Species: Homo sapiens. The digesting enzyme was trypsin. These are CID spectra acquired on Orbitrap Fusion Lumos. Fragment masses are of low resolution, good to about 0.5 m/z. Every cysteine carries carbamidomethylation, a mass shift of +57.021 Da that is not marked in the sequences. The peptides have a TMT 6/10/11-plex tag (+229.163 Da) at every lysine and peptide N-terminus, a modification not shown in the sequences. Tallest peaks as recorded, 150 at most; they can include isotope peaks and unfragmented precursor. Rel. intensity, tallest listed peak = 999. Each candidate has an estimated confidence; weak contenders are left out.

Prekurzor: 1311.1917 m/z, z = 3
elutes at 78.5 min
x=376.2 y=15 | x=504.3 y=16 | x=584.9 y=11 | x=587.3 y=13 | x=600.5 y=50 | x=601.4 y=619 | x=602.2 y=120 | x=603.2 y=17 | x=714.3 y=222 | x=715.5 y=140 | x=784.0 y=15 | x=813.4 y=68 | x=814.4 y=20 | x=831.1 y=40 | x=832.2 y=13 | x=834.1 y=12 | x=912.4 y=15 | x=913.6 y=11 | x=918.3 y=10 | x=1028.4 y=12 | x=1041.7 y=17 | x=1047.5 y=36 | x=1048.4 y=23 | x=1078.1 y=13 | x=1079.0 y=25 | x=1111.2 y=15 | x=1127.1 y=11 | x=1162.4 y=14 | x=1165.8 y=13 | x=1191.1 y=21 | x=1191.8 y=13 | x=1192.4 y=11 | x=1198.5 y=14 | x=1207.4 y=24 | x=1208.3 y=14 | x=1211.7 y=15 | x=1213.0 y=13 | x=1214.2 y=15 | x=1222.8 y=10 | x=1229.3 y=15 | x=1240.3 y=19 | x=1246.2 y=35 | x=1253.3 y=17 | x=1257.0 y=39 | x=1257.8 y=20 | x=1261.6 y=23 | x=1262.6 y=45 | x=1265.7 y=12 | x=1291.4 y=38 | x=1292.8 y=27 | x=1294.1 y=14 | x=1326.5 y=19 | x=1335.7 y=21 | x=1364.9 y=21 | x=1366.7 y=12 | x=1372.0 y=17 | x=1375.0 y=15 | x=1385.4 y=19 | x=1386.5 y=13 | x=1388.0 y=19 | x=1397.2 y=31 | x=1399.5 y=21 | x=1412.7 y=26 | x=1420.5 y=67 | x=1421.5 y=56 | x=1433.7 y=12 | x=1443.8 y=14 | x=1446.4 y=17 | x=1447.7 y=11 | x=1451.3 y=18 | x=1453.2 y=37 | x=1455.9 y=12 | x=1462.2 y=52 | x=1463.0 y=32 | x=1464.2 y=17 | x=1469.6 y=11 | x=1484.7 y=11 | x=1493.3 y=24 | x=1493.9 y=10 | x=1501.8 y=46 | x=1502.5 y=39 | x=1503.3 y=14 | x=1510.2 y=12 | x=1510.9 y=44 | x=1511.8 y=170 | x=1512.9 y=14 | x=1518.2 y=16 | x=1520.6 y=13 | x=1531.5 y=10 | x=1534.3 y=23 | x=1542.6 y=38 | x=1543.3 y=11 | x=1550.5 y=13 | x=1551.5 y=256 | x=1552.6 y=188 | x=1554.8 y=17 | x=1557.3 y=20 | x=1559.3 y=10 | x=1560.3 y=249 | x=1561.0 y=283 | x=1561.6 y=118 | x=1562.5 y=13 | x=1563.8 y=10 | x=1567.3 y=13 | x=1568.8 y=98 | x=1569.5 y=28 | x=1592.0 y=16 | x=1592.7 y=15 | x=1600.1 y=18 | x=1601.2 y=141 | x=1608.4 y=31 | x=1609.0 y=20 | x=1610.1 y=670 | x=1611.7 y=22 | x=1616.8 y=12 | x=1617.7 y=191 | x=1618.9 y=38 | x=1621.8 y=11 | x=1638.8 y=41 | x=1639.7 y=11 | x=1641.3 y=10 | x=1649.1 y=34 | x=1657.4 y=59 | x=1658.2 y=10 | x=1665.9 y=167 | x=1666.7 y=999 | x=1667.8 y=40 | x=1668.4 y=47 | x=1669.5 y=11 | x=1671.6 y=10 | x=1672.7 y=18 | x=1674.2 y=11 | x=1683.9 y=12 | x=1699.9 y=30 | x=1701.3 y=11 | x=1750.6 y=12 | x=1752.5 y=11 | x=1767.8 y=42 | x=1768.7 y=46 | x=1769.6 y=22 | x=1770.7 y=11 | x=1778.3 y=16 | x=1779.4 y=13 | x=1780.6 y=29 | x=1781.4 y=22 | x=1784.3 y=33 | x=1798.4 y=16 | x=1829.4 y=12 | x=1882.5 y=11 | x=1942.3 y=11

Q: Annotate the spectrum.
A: y3 (601.4) | y4 (714.3) | y5 (813.4) | y11 (1561.6) | y18++ (1191.1) | y19++ (1257.0) | b7 (1047.5) | b9 (1291.4) | b10 (1420.5) | b11 (1551.5) | b13 (1767.8) | y19-H3PO4++ (1207.4) | b25-H3PO4++ (1561.0) | b26++ or b27-H3PO4++ (1665.9) | y3 13C (602.2) | y5 13C (814.4) | b7 13C (1048.4) | b10 13C (1421.5) | b11 13C (1552.6) | y11 13C (1562.5) | b13 13C (1768.7)

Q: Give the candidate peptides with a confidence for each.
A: {"EVEEDSEDEEMSEDEEDDS[+79.9663]S[+79.9663]GEEVVIPQK": 0.90}

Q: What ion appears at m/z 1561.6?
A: The peak at m/z 1561.6 is assigned to y11, which represents the last 11 residues (SSGEEVVIPQK), charge 1+.

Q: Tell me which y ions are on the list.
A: y3, y4, y5, y11, y18 and y19.

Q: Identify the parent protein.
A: Nucleolin (NCL, P19338), residues 23 to 51.